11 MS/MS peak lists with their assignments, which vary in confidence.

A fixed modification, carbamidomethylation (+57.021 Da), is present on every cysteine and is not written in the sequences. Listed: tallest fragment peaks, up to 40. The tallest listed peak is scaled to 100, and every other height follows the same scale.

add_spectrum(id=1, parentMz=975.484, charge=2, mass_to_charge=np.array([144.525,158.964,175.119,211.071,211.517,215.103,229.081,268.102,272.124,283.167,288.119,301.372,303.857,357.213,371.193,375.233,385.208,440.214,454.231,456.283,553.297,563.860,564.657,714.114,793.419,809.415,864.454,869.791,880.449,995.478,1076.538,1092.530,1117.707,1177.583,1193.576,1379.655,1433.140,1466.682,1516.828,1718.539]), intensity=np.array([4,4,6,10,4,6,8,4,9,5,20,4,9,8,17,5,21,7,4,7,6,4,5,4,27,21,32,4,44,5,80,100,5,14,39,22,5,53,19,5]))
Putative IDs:
  VDVGLSWTPDAP[+15.9949]GTYTVR - 65%
  another sequence or form - 35%
Observed mass: 1948.953 Da
Ion assignments:
* 175.12 = y1
* 375.23 = y3
* 809.42 = y7
* 880.45 = y8
* 995.48 = y9
* 1092.53 = y10
* 1193.58 = y11
* 1379.66 = y12
* 1466.68 = y13
* 215.10 = b2
* 371.19 = b4
* 553.30 = b6-H2O
* 272.12 = internal DVG
* 357.21 = internal VGLS
* 385.21 = internal DVGL

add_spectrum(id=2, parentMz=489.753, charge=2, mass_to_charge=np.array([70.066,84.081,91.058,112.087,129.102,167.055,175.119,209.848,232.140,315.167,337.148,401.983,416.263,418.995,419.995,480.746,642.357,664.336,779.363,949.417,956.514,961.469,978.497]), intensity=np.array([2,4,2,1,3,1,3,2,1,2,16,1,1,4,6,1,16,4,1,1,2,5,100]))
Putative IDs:
  KADPEAIGR with a sodium ion in place of a proton (+21.982 Da) (unlocalised) - 90%
Observed mass: 977.491 Da
Ion assignments:
* 175.12 = y1
* 232.14 = y2
* 416.26 = y4
* 642.36 = y6
* 779.36 = y7
* 337.15 = b3
* 480.75 = prec-H2O²⁺
* 978.50 = prec
* 70.07 = imm. P
* 84.08 = imm. K-NH3
* 112.09 = imm. R-NH3

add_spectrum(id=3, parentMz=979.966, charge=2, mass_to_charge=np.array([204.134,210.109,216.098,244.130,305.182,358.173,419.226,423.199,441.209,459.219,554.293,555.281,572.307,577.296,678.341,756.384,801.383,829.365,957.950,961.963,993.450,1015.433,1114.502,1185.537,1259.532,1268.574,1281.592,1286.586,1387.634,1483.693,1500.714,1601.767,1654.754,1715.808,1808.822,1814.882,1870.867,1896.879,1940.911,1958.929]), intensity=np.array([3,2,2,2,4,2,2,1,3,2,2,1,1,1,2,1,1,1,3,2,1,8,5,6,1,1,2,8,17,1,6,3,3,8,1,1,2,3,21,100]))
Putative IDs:
  SGVNTLTTAVGEETGTNTGK with a sodium ion in place of a proton (+21.982 Da); the site is not settled - 90%
Observed mass: 1957.917 Da
Ion assignments:
* 204.13 = y2
* 305.18 = y3
* 419.23 = y4
* 577.30 = y6
* 678.34 = y7
* 829.37 = y8
* 1015.43 = y10
* 1114.50 = y11
* 1185.54 = y12
* 1286.59 = y13
* 1387.63 = y14
* 1500.71 = y15
* 1601.77 = y16
* 801.38 = y16²⁺
* 1715.81 = y17
* 1814.88 = y18
* 244.13 = b3
* 358.17 = b4
* 459.22 = b5
* 572.31 = b6
* 1281.59 = b13
* 1654.75 = b17
* 1268.57 = y13-H2O
* 1483.69 = y15-NH3
* 441.21 = b5-H2O
* 554.29 = b6-H2O
* 555.28 = b6-NH3
* 756.38 = b8-H2O
* 1958.93 = prec
* 216.10 = internal NT

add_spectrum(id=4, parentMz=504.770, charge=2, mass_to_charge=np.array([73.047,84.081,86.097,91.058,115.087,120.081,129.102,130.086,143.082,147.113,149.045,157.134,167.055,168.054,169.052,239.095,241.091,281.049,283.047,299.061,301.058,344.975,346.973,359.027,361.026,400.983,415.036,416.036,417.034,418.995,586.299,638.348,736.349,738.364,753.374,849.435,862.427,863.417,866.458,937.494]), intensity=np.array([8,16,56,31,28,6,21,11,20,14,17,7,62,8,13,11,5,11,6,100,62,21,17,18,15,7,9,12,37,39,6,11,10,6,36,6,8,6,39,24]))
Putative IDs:
  AAIDLELNK + a sodium ion in place of a proton (+21.982 Da) (site open) - 90%
Observed mass: 1007.525 Da
Ion assignments:
* 147.11 = y1
* 638.35 = y5
* 753.37 = y6
* 866.46 = y7
* 937.49 = y8
* 143.08 = b2
* 862.43 = b8
* 129.10 = y1-H2O
* 130.09 = y1-NH3
* 736.35 = y6-NH3
* 849.44 = y7-NH3
* 115.09 = a2
* 84.08 = imm. K-NH3
* 86.10 = imm. L/I

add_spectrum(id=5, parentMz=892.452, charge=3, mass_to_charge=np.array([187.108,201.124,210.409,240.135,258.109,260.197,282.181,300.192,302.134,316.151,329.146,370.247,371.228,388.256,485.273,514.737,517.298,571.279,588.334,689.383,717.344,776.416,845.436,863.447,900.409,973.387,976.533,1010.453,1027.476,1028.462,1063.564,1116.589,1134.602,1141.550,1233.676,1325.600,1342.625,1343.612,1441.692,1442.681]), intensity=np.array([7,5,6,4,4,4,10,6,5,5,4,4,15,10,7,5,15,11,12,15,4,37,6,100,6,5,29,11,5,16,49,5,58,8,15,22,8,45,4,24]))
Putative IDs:
  VSLANN[+0.9840]GDQQLSDVVASISSTAEQIK - 90%
Formula: C111H187N31O45
Bond coverage: 19 of 25
Observed mass: 2674.334 Da
Ion assignments:
* 260.20 = y2
* 388.26 = y3
* 517.30 = y4
* 588.33 = y5
* 689.38 = y6
* 776.42 = y7
* 863.45 = y8
* 976.53 = y9
* 1063.56 = y10
* 1134.60 = y11
* 1233.68 = y12
* 187.11 = b2
* 300.19 = b3
* 371.23 = b4
* 485.27 = b5
* 900.41 = b9
* 1028.46 = b10
* 1141.55 = b11
* 1343.61 = b13
* 1442.68 = b14
* 370.25 = y3-H2O
* 845.44 = y8-H2O
* 1116.59 = y11-H2O
* 282.18 = b3-H2O
* 1010.45 = b10-H2O
* 1325.60 = b13-H2O
* 201.12 = internal SL
* 258.11 = internal EQ
* 302.13 = internal SDV
* 316.15 = internal LSD
* 329.15 = internal AEQ

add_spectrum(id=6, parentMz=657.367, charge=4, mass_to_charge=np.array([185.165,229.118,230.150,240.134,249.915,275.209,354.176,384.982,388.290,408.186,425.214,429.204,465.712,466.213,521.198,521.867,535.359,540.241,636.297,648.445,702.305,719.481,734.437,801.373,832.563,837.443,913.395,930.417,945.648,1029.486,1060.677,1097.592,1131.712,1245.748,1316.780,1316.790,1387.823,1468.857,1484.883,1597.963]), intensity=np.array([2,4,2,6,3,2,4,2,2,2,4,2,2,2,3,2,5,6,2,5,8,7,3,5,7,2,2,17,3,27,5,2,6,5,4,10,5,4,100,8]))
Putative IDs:
  TKEN[+0.9840]GGNVEVIPAANADILALFLKK - 75%
  TKENGGN[+0.9840]VEVIPAANADILALFLKK - 20%
Observed mass: 2625.439 Da
Ion assignments under the best match:
* 275.21 = y2
* 388.29 = y3
* 535.36 = y4
* 648.45 = y5
* 719.48 = y6
* 832.56 = y7
* 945.65 = y8
* 1060.68 = y9
* 1131.71 = y10
* 1245.75 = y11
* 1316.79 = y12
* 1387.82 = y13
* 1484.88 = y14
* 1597.96 = y15
* 230.15 = b2
* 702.31 = b7
* 801.37 = b8
* 930.42 = b9
* 465.71 = b9²⁺
* 1029.49 = b10
* 734.44 = y14-NH3²⁺
* 913.40 = b9-NH3
* 229.12 = internal VE
* 240.13 = internal PAA
* 354.18 = internal PAAN
* 425.21 = internal PAANA
* 540.24 = internal PAANAD
* 466.21 = b9²⁺ isotope

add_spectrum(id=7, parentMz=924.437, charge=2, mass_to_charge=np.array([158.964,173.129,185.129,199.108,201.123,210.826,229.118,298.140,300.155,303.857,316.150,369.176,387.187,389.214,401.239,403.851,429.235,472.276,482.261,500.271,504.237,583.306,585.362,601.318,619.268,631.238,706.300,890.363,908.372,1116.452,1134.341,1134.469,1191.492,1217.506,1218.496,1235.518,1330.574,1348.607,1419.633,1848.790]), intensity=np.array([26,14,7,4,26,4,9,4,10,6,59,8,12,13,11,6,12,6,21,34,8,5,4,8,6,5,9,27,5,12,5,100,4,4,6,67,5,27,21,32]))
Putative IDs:
  SLDIAITPEW[+15.9949]SDDGNAK - 75%
  another sequence or form - 25%
Observed mass: 1846.859 Da
Ion assignments:
* 389.21 = y4
* 504.24 = y5
* 619.27 = y6
* 706.30 = y7
* 908.37 = y8
* 1134.47 = y10
* 1235.52 = y11
* 1348.61 = y12
* 1419.63 = y13
* 201.12 = b2
* 316.15 = b3
* 429.24 = b4
* 500.27 = b5
* 890.36 = y8-H2O
* 1116.45 = y10-H2O
* 1217.51 = y11-H2O
* 1218.50 = y11-NH3
* 298.14 = b3-H2O
* 482.26 = b5-H2O
* 173.13 = a2
* 401.24 = a4
* 472.28 = a5
* 185.13 = internal IA
* 199.11 = internal TP
* 229.12 = internal LD
* 300.16 = internal DIA
* 631.24 = internal PEW[+15.9949]SD

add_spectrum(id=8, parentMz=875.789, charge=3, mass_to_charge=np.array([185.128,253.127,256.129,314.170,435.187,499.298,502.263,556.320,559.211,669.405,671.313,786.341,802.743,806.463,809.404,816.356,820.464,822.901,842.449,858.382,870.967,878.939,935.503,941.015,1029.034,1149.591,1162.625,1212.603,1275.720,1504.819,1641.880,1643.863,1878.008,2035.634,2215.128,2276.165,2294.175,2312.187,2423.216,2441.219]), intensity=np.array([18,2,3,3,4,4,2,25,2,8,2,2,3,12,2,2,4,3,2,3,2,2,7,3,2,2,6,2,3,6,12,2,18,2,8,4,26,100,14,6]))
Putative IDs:
  ALEP[+15.9949]GTYHVHTQLNIEHIGPGLGR - 45%
  ALEPGTYH[+15.9949]VHTQLNIEHIGPGLGR - 30%
  another sequence or form - 25%
Observed mass: 2624.345 Da
Ion assignments under the best match:
* 499.30 = y5
* 556.32 = y6
* 669.41 = y7
* 806.46 = y8
* 935.50 = y9
* 1162.63 = y11
* 1275.72 = y12
* 1504.82 = y14
* 1641.88 = y15
* 1878.01 = y17
* 2312.19 = y21
* 2441.22 = y22
* 185.13 = b2
* 314.17 = b3
* 2294.18 = y21-H2O
* 2423.22 = y22-H2O
* 1212.60 = y22-NH3²⁺
* 435.19 = internal P[+15.9949]GTY
* 671.31 = internal P[+15.9949]GTYHV

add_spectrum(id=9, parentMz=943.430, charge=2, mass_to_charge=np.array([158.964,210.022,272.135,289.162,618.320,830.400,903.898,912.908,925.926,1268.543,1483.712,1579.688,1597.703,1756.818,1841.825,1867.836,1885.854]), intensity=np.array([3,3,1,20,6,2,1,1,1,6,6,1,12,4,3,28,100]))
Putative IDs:
  ETGDNTGIFVPDITDNR, carrying a sodium ion in place of a proton (+21.982 Da) at an undetermined site - 40%
  another sequence or form - 60%
Observed mass: 1884.845 Da
Ion assignments:
* 289.16 = y2
* 618.32 = y5
* 1483.71 = y13
* 1756.82 = y16
* 1268.54 = b12
* 1597.70 = b15
* 272.14 = y2-NH3
* 1579.69 = b15-H2O
* 1885.85 = prec

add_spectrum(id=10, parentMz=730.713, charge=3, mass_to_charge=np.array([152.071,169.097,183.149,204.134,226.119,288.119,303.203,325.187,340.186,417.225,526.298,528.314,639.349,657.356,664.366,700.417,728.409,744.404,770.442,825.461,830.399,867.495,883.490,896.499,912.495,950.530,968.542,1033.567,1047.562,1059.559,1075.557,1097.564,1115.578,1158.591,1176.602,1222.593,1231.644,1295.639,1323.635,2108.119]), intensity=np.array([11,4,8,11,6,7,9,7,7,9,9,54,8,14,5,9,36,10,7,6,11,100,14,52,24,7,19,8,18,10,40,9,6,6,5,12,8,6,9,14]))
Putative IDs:
  YPRPTLP[+15.9949]AYM[+15.9949]TPIEPQVGK - 50%
  another sequence or form - 50%
Observed mass: 2189.117 Da
Ion assignments:
* 204.13 = y2
* 303.20 = y3
* 528.31 = y5
* 657.36 = y6
* 770.44 = y7
* 867.50 = y8
* 968.54 = y9
* 1115.58 = y10
* 417.23 = b3
* 728.41 = b6
* 912.50 = b8
* 1075.56 = b9
* 1222.59 = b10
* 1323.64 = b11
* 639.35 = y6-H2O
* 950.53 = y9-H2O
* 1097.56 = y10-H2O
* 1158.59 = b10-CH4SO
* 700.42 = a6
* 1047.56 = a9
* 1295.64 = a11
* 226.12 = internal PQ
* 325.19 = internal PQV
* 340.19 = internal PIE
* 664.37 = internal PIEPQV

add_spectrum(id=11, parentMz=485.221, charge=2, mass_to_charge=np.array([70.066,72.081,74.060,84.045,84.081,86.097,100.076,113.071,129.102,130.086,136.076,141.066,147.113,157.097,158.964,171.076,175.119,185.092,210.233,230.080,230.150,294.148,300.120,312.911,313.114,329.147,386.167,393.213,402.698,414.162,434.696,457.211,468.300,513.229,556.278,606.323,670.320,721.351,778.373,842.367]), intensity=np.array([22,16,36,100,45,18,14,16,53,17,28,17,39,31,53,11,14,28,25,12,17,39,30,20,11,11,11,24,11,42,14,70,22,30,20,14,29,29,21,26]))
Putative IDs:
  [+26.0157]-TGDNVYM[+15.9949]K - 90%
Bond coverage: 7 of 7
Observed mass: 968.427 Da
Ion assignments:
* 147.11 = y1
* 294.15 = y2
* 457.21 = y3
* 556.28 = y4
* 670.32 = y5
* 842.37 = y7
* 185.09 = b2
* 300.12 = b3
* 414.16 = b4
* 513.23 = b5
* 129.10 = y1-H2O
* 130.09 = y1-NH3
* 230.15 = y2-CH4SO
* 393.21 = y3-CH4SO
* 606.32 = y5-CH4SO
* 721.35 = y6-CH4SO
* 778.37 = y7-CH4SO
* 100.08 = a1
* 157.10 = a2
* 386.17 = a4
* 329.15 = internal DNV
* 72.08 = imm. V
* 74.06 = imm. T
* 84.08 = imm. K-NH3
* 136.08 = imm. Y

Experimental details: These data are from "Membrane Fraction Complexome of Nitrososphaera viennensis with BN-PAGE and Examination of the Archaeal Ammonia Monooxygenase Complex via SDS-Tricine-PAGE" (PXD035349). The sample was obtained from Nitrososphaera viennensis EN76. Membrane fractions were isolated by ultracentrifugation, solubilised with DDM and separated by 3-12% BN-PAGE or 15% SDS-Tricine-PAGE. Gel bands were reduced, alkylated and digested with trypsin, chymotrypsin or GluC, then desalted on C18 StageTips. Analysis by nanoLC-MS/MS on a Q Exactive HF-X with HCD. The protease here was trypsin. The software merged each recognised isotope cluster into one peak at charge 1.